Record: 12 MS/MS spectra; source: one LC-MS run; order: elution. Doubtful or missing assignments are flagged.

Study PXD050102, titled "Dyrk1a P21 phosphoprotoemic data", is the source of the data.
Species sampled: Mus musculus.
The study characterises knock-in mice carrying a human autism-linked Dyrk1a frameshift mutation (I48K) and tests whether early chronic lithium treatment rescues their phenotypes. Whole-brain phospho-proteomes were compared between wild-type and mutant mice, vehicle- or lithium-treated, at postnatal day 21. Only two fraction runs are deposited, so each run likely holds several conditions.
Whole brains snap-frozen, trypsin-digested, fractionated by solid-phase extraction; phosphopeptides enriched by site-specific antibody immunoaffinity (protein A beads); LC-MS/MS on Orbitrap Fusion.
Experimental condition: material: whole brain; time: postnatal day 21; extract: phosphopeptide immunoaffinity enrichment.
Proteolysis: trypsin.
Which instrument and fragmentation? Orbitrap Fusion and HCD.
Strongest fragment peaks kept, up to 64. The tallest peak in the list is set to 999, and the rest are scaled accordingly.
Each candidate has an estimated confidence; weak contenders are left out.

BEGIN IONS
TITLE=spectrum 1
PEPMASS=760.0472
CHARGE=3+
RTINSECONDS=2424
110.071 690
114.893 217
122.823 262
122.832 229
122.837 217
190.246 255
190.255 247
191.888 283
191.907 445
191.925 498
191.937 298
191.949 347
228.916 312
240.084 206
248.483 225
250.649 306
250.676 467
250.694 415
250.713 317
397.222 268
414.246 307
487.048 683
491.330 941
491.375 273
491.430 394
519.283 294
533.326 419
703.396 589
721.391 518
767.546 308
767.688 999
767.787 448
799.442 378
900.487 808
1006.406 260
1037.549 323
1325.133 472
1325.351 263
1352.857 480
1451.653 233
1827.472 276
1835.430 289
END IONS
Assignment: (tmtpro)-EVST(ph)PQDVHTTQGVPAAR with an M+1 precursor
Estimated confidence: 0.55
Next best: (tmtpro)-EVS(ph)TPQDVHTTQGVPAAR with an M+1 precursor (confidence 0.35)
Positional isomers that this scan does not fully resolve.
Protein match: Intermembrane lipid transfer protein VPS13C (Vps13c, Q8BX70)
Protein's organism: Mus musculus
What each peak is for the leading candidate:
* 110.07 = imm. H
* 397.22 = y4-NH3
* 414.25 = y4
* 519.28 = y10(2+)
* 533.33 = b2
* 703.40 = b4-H3PO4
* 799.44 = y8
* 900.49 = y9
* 1037.55 = y10

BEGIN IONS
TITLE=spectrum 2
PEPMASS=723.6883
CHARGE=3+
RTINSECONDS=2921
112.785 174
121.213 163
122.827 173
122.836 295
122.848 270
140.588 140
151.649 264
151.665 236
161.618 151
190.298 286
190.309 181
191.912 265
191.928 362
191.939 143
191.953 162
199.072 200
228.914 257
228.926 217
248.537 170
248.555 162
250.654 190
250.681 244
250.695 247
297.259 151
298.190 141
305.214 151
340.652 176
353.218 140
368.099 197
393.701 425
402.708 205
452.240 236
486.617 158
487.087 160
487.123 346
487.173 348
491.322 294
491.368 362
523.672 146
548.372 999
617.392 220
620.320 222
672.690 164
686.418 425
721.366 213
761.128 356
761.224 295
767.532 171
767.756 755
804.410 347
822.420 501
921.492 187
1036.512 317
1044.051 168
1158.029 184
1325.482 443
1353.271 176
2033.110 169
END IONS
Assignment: (tmtpro)-EGETTVNTETSS(ph)PK(tmtpro) with an M+1 precursor
Estimated confidence: 0.45
Next best: (tmtpro)-EGETTVN(deam)T(ph)ETSSPK(tmtpro) (confidence 0.05)
What each peak is for the leading candidate:
* 305.21 = tag ion
* 548.37 = y2
* 617.39 = y3-H3PO4
* 620.32 = b3
* 721.37 = b4
* 804.41 = b5-H2O
* 822.42 = b5
* 921.49 = b6

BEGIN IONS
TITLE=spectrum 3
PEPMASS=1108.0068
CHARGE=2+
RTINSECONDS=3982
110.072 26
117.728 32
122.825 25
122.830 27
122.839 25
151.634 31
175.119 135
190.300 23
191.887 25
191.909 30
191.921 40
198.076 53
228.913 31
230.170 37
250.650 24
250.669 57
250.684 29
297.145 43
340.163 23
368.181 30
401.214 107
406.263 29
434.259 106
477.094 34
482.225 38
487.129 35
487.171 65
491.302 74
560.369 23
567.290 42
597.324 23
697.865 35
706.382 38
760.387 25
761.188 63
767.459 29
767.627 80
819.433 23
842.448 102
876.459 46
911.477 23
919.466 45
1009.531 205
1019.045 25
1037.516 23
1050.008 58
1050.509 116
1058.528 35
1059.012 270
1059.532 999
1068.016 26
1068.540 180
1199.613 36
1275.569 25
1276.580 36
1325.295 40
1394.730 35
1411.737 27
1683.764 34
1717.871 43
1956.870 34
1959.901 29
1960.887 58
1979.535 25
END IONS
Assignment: (tmtpro)-EYYS(ph)TESEPLTNGGQR
Estimated confidence: 0.50
Next best: (tmtpro)-EYYST(ph)ESEPLTNGGQR (confidence 0.20)
Positional isomers that this scan does not fully resolve.
What each peak is for the leading candidate:
* 175.12 = y1
* 406.26 = a1
* 434.26 = b1
* 597.32 = b2
* 760.39 = b3
* 842.45 = y8
* 1058.53 = y10
* 1059.01 = prec-H3PO4(2+)
* 1275.57 = b8-H3PO4
* 1276.58 = b8-H3PO4 iso1
* 1683.76 = y15-H3PO4

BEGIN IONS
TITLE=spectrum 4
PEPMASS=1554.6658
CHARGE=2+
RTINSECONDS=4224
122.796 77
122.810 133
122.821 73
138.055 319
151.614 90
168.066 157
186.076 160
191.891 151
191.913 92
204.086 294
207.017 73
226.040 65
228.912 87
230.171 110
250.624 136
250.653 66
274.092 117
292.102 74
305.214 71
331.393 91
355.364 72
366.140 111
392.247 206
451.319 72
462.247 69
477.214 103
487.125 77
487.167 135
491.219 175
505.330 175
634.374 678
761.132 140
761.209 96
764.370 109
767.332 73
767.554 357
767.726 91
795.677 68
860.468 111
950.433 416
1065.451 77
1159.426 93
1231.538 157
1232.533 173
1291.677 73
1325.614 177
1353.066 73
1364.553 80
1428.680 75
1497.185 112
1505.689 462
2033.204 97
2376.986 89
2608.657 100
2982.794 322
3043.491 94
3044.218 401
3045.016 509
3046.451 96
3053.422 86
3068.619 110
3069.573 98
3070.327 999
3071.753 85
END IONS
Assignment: (tmtpro)-SLEPES(ph)QQSSAEN(deam)SPSDGESSQTWR
Estimated confidence: 0.35
Next best: (tmtpro)-SLEPES(ph)Q(deam)QSSAENSPSDGESSQTWR (confidence 0.25); (tmtpro)-SLEPES(ph)QQ(deam)SSAENSPSDGESSQTWR (confidence 0.20); (tmtpro)-SLEPES(ph)QQSSAENSPSDGESSQTWR with an M+1 precursor (confidence 0.05)
The 1 Da shift has two readings: isotope or deamidation.
Protein match: Protein HID1 (Hid1, Q8R1F6)
Protein's organism: Mus musculus
What each peak is for the leading candidate:
* 305.21 = tag ion
* 392.25 = b1
* 462.25 = y3
* 505.33 = b2
* 634.37 = b3
* 764.37 = y6
* 860.47 = b5
* 950.43 = y8
* 1065.45 = y9
* 1231.54 = y11-H2O
* 1232.53 = y11-H2O iso1
* 1505.69 = prec-H3PO4(2+)
* 2376.99 = y22-H3PO4

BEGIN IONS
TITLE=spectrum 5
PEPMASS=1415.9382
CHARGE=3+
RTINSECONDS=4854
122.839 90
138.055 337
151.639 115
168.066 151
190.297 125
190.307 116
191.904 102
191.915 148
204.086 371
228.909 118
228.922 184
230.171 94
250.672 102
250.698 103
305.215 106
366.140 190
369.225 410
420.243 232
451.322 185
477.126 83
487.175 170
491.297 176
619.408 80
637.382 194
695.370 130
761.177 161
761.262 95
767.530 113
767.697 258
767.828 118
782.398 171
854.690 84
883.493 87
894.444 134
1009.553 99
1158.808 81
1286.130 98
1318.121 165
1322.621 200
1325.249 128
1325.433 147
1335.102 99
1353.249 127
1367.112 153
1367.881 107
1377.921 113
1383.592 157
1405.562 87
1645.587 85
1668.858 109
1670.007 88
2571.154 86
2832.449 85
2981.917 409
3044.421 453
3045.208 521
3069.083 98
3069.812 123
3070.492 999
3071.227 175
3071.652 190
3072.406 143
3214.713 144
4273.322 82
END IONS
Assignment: (tmtpro)-DFQSPGEQEPLSSEENYHSSC(cam)FSQSDSQC(cam)GS(ph)PPR with an M+1 precursor
Estimated confidence: 0.30
Next best: (tmtpro)-DFQSPGEQEPLSSEENYHSSC(cam)FSQSDS(ph)QC(cam)GSPPR with an M+1 precursor (confidence 0.05); (tmtpro)-DFQSPGEQEPLSSEENYHSSC(cam)FSQS(ph)DSQC(cam)GSPPR with an M+1 precursor (confidence 0.05)
Positional isomers that this scan does not fully resolve.
What each peak is for the leading candidate:
* 305.22 = tag ion
* 369.23 = y3
* 420.24 = b1
* 695.37 = b3
* 782.40 = b4
* 1322.62 = b9

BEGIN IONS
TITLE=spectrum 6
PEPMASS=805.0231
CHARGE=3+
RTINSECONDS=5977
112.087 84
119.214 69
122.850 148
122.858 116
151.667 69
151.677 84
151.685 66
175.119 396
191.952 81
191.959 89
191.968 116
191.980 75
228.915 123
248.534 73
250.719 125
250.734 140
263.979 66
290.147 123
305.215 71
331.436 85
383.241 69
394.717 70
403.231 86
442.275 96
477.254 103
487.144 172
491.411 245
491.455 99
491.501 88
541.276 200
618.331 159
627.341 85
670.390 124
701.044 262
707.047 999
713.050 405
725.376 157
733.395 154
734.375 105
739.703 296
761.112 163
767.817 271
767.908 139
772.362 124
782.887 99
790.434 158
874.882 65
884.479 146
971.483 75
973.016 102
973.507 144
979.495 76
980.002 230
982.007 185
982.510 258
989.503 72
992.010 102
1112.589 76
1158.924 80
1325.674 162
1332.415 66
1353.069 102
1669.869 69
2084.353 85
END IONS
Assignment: (tmtpro)-HLDVDLDRQS(ph)LS(ph)S(ph)IDR
Estimated confidence: 0.85
Intensity explained: 16%
Cleavages seen: 7 of 15
Protein match: Brefeldin A-inhibited guanine nucleotide-exchange protein 2 (Arfgef2, A2A5R2)
Protein's organism: Mus musculus
Order not shown by the fragments: L2-D3, V4-D5, L6-D7, R8-S13
What each peak is:
* 112.09 = imm. R-NH3
* 175.12 = y1
* 290.15 = y2
* 305.22 = tag ion
* 403.23 = y3
* 442.28 = b1
* 670.39 = b3
* 733.40 = b10-H3PO4(2+)
* 772.36 = prec-H3PO4(3+)
* 884.48 = b5
* 1112.59 = b7

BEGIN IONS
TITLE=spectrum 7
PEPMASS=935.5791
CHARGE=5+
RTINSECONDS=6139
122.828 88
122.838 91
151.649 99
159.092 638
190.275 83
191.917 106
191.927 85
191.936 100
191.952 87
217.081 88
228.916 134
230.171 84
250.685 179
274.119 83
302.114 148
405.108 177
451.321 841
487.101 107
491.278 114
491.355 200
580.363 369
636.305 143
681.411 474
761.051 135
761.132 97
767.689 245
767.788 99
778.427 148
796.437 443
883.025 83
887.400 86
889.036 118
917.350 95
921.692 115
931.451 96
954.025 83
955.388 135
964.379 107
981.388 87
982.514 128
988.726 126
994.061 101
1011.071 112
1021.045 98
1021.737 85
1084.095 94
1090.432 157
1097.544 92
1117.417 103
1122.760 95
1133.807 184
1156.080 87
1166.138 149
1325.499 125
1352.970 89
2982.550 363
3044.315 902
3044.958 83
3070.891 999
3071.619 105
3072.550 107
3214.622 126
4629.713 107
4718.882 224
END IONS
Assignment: (tmtpro)-ADTSHDS(ph)RDS(ph)S(ph)DLQSSHC(cam)TLDEAC(cam)EDLDWDTEK(tmtpro)
Estimated confidence: 0.45
Next best: (tmtpro)-ADTS(ph)HDSRDS(ph)S(ph)DLQSSHC(cam)TLDEAC(cam)EDLDWDTEK(tmtpro) (confidence 0.15); (tmtpro)-ADT(ph)SHDSRDS(ph)S(ph)DLQSSHC(cam)TLDEAC(cam)EDLDWDTEK(tmtpro) (confidence 0.10)
Positional isomers that this scan does not fully resolve.
What each peak is for the leading candidate:
* 159.09 = imm. W
* 405.11 = int. C(cam)ED
* 451.32 = y1
* 491.28 = b2
* 580.36 = y2
* 636.31 = b9-H3PO4(2+)
* 681.41 = y3
* 778.43 = y4-H2O
* 796.44 = y4
* 917.35 = b13-H3PO4(2+)
* 931.45 = b6
* 954.03 = b21(3+)
* 981.39 = b14-H3PO4(2+)
* 982.51 = y5
* 1097.54 = y6
* 1117.42 = b16(2+)

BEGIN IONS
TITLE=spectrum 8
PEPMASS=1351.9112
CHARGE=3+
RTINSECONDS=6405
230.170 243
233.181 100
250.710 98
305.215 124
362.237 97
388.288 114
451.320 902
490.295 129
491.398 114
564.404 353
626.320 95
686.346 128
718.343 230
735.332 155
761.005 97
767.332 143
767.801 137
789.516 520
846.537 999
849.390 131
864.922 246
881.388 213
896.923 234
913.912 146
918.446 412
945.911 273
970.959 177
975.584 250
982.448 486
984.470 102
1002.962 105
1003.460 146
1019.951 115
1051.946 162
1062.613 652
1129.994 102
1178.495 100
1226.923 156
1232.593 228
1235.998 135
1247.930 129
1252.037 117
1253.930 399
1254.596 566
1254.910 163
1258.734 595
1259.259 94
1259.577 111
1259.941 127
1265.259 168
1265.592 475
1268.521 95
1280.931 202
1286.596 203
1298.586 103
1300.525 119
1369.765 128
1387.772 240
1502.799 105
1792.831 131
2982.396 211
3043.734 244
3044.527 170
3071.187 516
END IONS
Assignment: (tmtpro)-GQM(ox)TEDIRS(ph)DVEEPDS(ph)S(ph)DDEPVSEGPQLK(tmtpro)
Estimated confidence: 0.95
Intensity explained: 53%
Cleavages seen: 17 of 28
Protein match: Ceramide synthase 4 (Cers4, Q9D6J1)
Protein's organism: Mus musculus
Order not shown by the fragments: M3-D6, I7-R8, S9-D10, V11-E12, P14-D15, S16-D18, P21-V22, P26-Q27
What each peak is:
* 305.22 = tag ion
* 362.24 = b1
* 451.32 = y1
* 490.30 = b2
* 564.40 = y2
* 626.32 = b8(2+)
* 718.34 = b10-H3PO4(2+)
* 767.33 = b10(2+)
* 789.52 = y4
* 846.54 = y5
* 881.39 = b12(2+)
* 896.92 = b13-H3PO4(2+)
* 918.45 = b6-CH4SO
* 945.91 = b13(2+)
* 975.58 = y6
* 982.45 = b6
* 1002.96 = b15-H3PO4(2+)
* 1003.46 = b15-H3PO4(2+) iso1
* 1051.95 = b15(2+)
* 1062.61 = y7
* 1252.04 = y19-H2O(2+)
* 1258.73 = y9
* 1369.77 = y10-H2O
* 1387.77 = y10
* 1502.80 = y11
* 1792.83 = b13-H3PO4

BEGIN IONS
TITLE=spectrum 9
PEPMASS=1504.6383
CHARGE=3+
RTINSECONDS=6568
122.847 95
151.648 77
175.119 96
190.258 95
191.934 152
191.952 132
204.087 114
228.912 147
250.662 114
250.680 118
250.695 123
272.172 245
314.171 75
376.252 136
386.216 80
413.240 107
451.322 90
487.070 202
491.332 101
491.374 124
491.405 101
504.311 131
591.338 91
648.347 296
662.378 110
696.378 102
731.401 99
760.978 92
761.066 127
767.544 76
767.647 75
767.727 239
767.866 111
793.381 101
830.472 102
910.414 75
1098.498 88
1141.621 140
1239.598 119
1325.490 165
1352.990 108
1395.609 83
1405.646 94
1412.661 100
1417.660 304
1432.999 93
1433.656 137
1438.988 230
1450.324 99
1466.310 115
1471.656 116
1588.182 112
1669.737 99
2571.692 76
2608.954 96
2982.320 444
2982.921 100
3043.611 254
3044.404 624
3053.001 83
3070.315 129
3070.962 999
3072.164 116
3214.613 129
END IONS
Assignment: (tmtpro)-AQSAS(ph)VES(ph)IPEVLEEC(cam)TSPADHSDSASVHDM(ox)DYVNPR with an M+2 precursor
Estimated confidence: 0.30
Next best: (tmtpro)-AQSAS(ph)VESIPEVLEEC(cam)TS(ph)PADHSDSASVHDM(ox)DYVNPR with an M+2 precursor (confidence 0.15); (tmtpro)-AQSAS(ph)VESIPEVLEEC(cam)TSPADHSDS(ph)ASVHDM(ox)DYVNPR with an M+2 precursor (confidence 0.15); (tmtpro)-AQSAS(ph)VESIPEVLEEC(cam)TSPADHSDSAS(ph)VHDM(ox)DYVNPR with an M+2 precursor (confidence 0.15)
Positional isomers that this scan does not fully resolve.
What each peak is for the leading candidate:
* 175.12 = y1
* 272.17 = y2
* 376.25 = b1
* 386.22 = y3
* 504.31 = b2
* 591.34 = b3
* 648.35 = y5
* 662.38 = b4
* 731.40 = b5-H3PO4
* 830.47 = b6-H3PO4
* 910.41 = y7
* 1098.50 = y9-CH4SO
* 1239.60 = b9-H3PO4

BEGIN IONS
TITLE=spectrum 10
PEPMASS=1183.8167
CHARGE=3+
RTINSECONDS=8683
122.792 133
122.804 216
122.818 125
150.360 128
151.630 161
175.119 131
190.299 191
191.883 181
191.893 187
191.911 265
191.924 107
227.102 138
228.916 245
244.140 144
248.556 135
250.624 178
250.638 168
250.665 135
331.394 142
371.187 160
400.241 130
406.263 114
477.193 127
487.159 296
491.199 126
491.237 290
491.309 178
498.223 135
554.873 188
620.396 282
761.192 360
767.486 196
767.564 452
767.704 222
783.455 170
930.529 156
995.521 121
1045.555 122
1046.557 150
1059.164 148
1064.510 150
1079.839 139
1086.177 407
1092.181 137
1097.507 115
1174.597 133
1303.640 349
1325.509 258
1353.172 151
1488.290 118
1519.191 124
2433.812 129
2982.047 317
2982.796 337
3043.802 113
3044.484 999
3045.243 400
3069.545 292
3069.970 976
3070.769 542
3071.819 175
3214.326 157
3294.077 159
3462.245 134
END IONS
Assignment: (tmtpro)-TTLYFDEEPELEM(ox)ES(ph)LTDS(ph)PEDRS(ph)R
Estimated confidence: 0.50
Next best: (tmtpro)-TTLYFDEEPELEM(ox)ESLT(ph)DS(ph)PEDRS(ph)R (confidence 0.30); (tmtpro)-TTLYFDEEPELEM(ox)ES(ph)LT(ph)DSPEDRS(ph)R (confidence 0.05)
Positional isomers that this scan does not fully resolve.
Protein match: Protein piccolo (Pclo, Q9QYX7)
Protein's organism: Mus musculus
What each peak is for the leading candidate:
* 175.12 = y1
* 244.14 = y2-H3PO4
* 371.19 = y6-H3PO4(2+)
* 400.24 = y3-H3PO4
* 406.26 = b1
* 498.22 = y3
* 620.40 = b3
* 783.46 = b4
* 930.53 = b5
* 1045.56 = b6
* 1046.56 = b6 iso1
* 1174.60 = b7
* 1303.64 = b8

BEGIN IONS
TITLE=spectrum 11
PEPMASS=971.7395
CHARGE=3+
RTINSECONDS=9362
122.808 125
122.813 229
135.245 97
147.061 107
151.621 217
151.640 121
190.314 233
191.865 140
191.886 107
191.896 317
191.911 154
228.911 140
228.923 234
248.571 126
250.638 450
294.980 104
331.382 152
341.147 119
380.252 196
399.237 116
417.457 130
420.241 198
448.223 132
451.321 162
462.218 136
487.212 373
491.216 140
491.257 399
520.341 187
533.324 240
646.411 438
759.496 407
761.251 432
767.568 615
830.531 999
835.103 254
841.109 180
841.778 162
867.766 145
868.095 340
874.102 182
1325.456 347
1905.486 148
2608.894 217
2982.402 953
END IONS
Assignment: (tmtpro)-DIILAPES(ph)C(cam)EGSPS(ph)S(ph)AHS(ph)K(tmtpro)
Estimated confidence: 0.30
Next best: (tmtpro)-DIILAPES(ph)C(cam)EGS(ph)PSS(ph)AHS(ph)K(tmtpro) (confidence 0.30); (tmtpro)-DIILAPESC(cam)EGS(ph)PS(ph)S(ph)AHS(ph)K(tmtpro) (confidence 0.25)
Positional isomers that this scan does not fully resolve.
What each peak is for the leading candidate:
* 420.24 = b1
* 448.22 = y5-H3PO4(2+)
* 451.32 = y1
* 520.34 = y2-H3PO4
* 533.32 = b2
* 646.41 = b3
* 759.50 = b4
* 830.53 = b5

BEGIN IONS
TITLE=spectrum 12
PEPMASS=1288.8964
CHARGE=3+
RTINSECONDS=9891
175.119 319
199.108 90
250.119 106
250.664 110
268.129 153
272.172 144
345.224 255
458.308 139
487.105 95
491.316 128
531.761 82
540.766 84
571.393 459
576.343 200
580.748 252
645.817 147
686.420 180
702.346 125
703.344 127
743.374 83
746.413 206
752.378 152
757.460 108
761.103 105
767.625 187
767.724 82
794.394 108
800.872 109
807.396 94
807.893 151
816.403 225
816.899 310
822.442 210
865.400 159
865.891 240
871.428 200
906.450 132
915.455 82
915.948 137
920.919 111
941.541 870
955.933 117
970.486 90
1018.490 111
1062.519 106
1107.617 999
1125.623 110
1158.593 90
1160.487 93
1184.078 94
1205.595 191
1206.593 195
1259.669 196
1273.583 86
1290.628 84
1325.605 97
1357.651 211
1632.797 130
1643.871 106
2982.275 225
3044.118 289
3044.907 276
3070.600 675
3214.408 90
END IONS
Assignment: (tmtpro)-RDT(ph)SSNDINGGVEPTPS(ph)TVST(ph)PS(ph)PSADLLGLR
Estimated confidence: 0.70
Next best: (tmtpro)-RDT(ph)SSNDINGGVEPT(ph)PSTVST(ph)PS(ph)PSADLLGLR (confidence 0.10); (tmtpro)-RDT(ph)SSNDINGGVEPTPS(ph)TVS(ph)TPS(ph)PSADLLGLR (confidence 0.05)
Positional isomers that this scan does not fully resolve.
Protein match: AP-2 complex subunit alpha-1 (Ap2a1, P17426)
Protein's organism: Mus musculus
What each peak is for the leading candidate:
* 175.12 = y1
* 199.11 = int. PT
* 345.22 = y3
* 458.31 = y4
* 531.76 = b7-H3PO4(2+)
* 571.39 = y5
* 576.34 = b2
* 580.75 = b7(2+)
* 686.42 = y6
* 702.35 = b11-H3PO4(2+)
* 746.41 = b4-H3PO4
* 757.46 = y7
* 800.87 = b12(2+)
* 816.40 = b13-H3PO4(2+)
* 816.90 = b13-H3PO4(2+) iso1
* 865.40 = b13(2+)
* 915.46 = b15-H3PO4(2+)
* 941.54 = y9
* 955.93 = b15-NH3(2+)
* 1062.52 = b7-H3PO4
* 1107.62 = y11-H3PO4
* 1160.49 = b7
* 1205.60 = y11
* 1206.59 = y11 iso1
* 1273.58 = b8